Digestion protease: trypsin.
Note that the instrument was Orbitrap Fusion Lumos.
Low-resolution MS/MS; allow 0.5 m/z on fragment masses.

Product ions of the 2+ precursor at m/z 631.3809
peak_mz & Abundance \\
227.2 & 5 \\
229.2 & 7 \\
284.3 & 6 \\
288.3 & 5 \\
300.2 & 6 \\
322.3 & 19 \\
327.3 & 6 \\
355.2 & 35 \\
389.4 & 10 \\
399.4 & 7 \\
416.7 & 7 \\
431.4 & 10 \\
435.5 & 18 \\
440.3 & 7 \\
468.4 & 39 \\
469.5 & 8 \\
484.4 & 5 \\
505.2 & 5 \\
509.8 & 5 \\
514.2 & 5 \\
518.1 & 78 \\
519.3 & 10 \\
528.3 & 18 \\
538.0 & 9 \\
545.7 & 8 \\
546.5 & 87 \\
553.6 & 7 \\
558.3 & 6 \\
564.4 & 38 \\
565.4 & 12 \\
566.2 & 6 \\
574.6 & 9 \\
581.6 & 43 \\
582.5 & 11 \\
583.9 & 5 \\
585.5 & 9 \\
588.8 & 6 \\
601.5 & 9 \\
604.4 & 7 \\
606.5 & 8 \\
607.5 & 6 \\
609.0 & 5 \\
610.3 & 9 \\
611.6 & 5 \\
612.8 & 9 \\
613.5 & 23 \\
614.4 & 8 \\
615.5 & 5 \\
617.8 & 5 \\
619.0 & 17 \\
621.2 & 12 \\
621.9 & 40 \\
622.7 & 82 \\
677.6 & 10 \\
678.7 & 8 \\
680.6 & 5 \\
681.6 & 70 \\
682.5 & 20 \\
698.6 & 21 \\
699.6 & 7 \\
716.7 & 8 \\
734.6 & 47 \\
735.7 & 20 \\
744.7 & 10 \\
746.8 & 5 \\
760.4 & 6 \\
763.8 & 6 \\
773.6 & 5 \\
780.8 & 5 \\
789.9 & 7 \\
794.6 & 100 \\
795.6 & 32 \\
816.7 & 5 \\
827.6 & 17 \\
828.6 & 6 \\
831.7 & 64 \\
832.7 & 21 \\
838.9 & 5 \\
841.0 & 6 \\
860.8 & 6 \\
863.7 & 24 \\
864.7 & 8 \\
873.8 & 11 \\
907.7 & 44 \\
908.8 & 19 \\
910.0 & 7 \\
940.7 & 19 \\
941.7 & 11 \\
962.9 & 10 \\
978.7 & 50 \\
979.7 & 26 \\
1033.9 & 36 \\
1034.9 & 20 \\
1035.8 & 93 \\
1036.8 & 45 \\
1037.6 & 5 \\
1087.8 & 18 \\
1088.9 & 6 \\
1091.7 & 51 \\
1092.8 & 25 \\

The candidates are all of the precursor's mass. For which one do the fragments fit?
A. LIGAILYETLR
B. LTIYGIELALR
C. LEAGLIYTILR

Answer: A
Matches among the b and y ions: 17 for A, 4 for B and 6 for C.

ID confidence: secure
Fragment matches: y6 (794.6); y9 (1035.8); precursor-H2O++ (622.7); y5 (681.6); y8 (978.7); y9 isotope (1036.8); y7 (907.7); b6 (581.6); b5 (468.4); y6 isotope (795.6); y8 isotope (979.7); y5 isotope (682.5); y7 isotope (908.8); b10 (1087.8); b8 (873.8); b6 isotope (582.5); y3 (389.4); b7 (744.7); b5 isotope (469.5); a6 (553.6); a4 (327.3); b3 (284.3); b10 isotope (1088.9); b2 (227.2); y2 (288.3)